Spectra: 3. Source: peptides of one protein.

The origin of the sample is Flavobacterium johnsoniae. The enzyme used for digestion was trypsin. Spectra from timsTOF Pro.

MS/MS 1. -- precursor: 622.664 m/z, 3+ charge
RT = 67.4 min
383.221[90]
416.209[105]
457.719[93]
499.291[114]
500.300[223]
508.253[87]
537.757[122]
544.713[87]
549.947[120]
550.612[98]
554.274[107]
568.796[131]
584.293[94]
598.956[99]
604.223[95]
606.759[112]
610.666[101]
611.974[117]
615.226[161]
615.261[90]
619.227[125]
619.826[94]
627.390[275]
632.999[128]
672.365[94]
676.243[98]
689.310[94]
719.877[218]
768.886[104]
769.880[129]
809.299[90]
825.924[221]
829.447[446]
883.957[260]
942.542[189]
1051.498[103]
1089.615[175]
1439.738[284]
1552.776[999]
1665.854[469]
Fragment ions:
y4	499.291
y5 +K	627.390
y7 +SD	829.447
y8 +I	942.542
y9 +F	1089.615
y12^2+ +SDF	719.877
y13 +N	1552.776
y14 +I	1665.854
y15^2+ +T	883.957
Top candidate: VTINSDFFISDKPNLR
Reliability: 99%

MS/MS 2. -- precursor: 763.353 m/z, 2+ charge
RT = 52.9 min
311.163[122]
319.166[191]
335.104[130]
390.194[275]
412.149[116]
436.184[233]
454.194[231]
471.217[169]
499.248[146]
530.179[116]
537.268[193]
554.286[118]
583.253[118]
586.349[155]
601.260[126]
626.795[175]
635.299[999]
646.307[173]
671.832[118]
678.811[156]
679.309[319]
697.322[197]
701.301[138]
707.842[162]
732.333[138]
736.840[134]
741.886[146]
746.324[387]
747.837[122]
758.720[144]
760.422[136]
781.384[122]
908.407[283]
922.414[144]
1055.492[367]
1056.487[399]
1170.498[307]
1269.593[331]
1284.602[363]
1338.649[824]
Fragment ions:
y3 +DGK	319.166
y4 +A	390.194
y5 +F	537.268
y8 +NQE	908.407
y9 +F	1055.492
y10 +D	1170.498
b4	471.217
b6 +FN	732.333
y12-H2O^2+	697.322
b4-NH3	454.194
b5-NH3	601.260
y9 M+1	1056.487
Top candidate: NQLDFNQEFADGK
Reliability: 99%

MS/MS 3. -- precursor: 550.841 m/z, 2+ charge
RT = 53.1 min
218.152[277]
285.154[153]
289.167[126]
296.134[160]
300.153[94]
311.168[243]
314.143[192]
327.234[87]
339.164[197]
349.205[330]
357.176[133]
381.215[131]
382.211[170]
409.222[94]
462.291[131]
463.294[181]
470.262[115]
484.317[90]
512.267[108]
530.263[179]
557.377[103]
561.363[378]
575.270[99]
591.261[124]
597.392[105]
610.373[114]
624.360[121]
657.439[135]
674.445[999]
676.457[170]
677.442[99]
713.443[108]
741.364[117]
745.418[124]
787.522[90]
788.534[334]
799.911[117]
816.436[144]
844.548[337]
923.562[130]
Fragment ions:
y3 +TTK	349.205
y4 +L	462.291
y5 +V	561.363
y6 +I	674.445
y7 +I	787.522
y8 +G	844.548
b4	314.143
b4-H2O	296.134
b5-H2O	409.222
int. NGI	285.154
Top candidate: AANGIIVLTTK
Reliability: 99%

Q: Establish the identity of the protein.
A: SusC-like TonB-dependent receptor (Fjoh_3802, A5FDB2).

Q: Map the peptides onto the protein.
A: AANGIIVLTTK (325-335), VTINSDFFISDKPNLR (343-358), NQLDFNQEFADGK (678-690).

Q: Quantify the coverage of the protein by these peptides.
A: Covered residues: 40/1211 (3%).